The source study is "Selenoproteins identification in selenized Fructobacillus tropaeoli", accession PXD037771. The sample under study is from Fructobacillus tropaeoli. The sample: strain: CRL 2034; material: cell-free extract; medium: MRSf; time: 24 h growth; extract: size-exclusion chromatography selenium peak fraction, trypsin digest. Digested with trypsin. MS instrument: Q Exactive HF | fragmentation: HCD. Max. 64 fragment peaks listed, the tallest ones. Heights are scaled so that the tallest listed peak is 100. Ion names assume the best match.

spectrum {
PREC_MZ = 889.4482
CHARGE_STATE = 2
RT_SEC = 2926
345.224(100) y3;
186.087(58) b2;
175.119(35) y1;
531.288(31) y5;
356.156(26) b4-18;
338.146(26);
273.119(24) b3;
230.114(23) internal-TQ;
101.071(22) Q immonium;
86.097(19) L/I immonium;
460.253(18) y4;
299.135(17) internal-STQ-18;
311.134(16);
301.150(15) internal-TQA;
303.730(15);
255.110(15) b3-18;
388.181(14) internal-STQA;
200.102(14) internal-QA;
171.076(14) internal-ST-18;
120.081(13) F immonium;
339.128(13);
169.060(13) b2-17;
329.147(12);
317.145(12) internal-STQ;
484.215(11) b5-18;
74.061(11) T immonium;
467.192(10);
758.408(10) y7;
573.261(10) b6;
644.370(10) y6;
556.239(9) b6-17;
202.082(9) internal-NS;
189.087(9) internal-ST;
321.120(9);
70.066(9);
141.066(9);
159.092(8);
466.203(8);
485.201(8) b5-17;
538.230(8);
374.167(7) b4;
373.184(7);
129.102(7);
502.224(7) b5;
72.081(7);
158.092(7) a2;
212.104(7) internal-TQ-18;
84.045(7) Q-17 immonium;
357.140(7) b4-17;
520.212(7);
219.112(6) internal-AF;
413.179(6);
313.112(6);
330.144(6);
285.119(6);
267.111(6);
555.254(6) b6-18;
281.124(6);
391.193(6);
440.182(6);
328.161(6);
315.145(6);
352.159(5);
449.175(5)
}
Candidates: {"ANSTQAFTAQNLADGLR": "99%"}
Modified residues: none; Error: +3.6 ppm; Matched intensity: 72%; Bonds covered: 11 of 16; Source protein: Ribonuclease R (rnr, A0ABN9YU02); Residues: 16-32; Taxon: Fructobacillus tropaeoli; Neutral mass: 1776.882 Da